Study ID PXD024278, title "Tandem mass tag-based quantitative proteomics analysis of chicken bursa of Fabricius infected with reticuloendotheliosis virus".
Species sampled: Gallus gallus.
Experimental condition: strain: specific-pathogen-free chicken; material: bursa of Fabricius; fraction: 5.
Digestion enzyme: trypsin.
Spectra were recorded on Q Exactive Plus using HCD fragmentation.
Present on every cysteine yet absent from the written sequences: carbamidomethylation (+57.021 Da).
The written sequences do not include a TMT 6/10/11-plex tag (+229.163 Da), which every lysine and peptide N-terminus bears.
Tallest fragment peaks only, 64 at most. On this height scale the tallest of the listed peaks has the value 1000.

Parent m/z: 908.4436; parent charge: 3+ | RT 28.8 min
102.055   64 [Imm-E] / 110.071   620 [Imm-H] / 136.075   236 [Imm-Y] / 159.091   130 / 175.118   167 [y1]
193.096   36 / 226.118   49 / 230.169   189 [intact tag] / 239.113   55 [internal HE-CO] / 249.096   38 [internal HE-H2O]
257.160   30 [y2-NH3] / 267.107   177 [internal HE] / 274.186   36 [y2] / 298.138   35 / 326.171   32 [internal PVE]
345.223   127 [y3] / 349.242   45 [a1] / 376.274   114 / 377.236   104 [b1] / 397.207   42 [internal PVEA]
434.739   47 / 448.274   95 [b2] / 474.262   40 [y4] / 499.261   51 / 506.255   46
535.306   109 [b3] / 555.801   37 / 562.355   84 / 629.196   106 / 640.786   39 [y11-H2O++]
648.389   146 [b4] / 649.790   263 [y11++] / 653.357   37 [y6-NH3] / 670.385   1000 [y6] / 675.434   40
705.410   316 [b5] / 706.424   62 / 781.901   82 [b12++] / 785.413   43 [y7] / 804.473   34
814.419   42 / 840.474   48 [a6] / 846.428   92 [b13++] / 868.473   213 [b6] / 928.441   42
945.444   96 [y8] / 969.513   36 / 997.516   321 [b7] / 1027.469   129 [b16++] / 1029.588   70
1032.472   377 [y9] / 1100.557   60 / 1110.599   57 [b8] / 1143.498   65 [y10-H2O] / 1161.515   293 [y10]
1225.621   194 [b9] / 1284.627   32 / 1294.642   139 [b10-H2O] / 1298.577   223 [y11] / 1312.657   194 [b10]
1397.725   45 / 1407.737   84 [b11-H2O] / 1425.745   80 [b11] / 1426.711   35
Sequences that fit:
1. FASLGYELDSIHESCDPVEAVR	99%
Chemical formula: C116[13C]4H184N29[15N]O40S | Calculated monoisotopic mass: 2722.3111 Da | Share of listed intensity explained: 85% | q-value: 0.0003 | Protein: dipeptidase E (LOC424109, A0A8V0ZLS7) | Protein positions: 112-133 | Organism: Gallus gallus | Order not fixed by the main ion series: P17-V18